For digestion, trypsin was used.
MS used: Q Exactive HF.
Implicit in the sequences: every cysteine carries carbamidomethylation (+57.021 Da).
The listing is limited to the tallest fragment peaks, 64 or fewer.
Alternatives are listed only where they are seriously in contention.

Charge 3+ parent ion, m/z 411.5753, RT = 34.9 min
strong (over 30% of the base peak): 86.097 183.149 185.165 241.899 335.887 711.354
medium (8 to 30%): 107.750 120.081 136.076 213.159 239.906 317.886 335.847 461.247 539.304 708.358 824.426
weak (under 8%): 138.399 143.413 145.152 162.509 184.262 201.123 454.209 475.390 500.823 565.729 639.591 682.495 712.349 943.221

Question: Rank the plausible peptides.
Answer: {"VLVPIGDHINR": "99%"}

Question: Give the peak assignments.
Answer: 539.30 -> y4; 711.35 -> y6; 461.25 -> y8 2+; 213.16 -> b2; 185.17 -> a2; 86.10 -> imm. L/I

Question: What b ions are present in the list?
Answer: b2.

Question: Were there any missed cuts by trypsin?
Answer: No.

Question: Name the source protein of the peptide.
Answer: Isocitrate lyase (ASPBRDRAFT_31894, A0A1L9UEC2), residues 278 to 288.